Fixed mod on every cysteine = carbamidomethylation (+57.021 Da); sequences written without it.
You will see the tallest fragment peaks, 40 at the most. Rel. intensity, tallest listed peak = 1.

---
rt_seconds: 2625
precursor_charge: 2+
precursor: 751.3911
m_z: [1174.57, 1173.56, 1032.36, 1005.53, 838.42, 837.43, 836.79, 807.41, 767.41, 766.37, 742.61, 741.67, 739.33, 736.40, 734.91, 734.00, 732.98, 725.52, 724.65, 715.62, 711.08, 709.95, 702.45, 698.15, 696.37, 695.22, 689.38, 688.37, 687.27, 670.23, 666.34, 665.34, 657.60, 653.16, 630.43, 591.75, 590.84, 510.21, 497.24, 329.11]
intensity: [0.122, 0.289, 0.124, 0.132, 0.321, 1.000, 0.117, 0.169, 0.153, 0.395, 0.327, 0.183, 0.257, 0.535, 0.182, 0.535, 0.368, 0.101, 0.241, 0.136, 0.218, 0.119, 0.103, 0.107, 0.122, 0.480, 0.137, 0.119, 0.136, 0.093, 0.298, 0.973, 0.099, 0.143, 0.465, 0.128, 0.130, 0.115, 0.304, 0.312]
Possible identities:
#1 (ac)-AEPVANAAAPAPAPGR (prob. 0.90)
Chemical formula: C65H104N20O21; Theoretical neutral mass: 1500.7685 Da; Share of listed intensity explained: 63%; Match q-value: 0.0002
Peak identities:
329.11: y3
497.24: y5
510.21: b5
630.43: y14^2
665.34: y7
666.34: y7 M+1
695.22: b7
696.37: b7 M+1
736.40: y8
742.61: precursor-H2O^2
766.37: b8
767.41: b8 M+1
807.41: y9
837.43: b9
838.42: b9 M+1
1005.53: b11
1173.56: b13
1174.57: b13 M+1

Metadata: The protease here was trypsin. Fragmentation used: CID. Fragments were measured at unit resolution, so match them within 0.5 m/z.